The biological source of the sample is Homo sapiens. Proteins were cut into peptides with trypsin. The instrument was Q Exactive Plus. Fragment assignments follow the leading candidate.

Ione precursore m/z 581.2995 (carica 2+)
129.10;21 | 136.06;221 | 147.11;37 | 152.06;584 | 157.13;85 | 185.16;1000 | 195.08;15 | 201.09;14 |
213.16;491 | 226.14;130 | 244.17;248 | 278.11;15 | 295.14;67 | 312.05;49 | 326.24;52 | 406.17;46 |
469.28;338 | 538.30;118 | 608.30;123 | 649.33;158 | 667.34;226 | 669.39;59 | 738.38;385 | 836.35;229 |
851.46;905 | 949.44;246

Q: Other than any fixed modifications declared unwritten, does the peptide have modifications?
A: Yes. Reportable: phosphorylation on S6.

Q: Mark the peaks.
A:
ion	m/z
y1 +K	147.11
y2 +P	244.17
y4 +PQ	469.28
y7 +AES(+79.97)	836.35
y8 +L	949.44
b2 +LV	213.16
b3 +L	326.24
y1-H2O	129.10
y5-H3PO4	538.30
y6-H3PO4	667.34
y7-H3PO4	738.38
y8-H3PO4	851.46
a2	185.16
int AE	201.09

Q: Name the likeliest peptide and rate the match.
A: LVLAES(+79.97)PQPK
Estimated confidence: near certain

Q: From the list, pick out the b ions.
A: b2 and b3.

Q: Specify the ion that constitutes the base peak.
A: The peak at m/z 185.16 is assigned to a2, which represents the first 2 residues (LV), charge 1+, minus CO.

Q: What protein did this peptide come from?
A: Protein FAM193A (FAM193A, P78312), residues 1139 to 1148.

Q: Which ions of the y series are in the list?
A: y1, y2, y4, y7 and y8.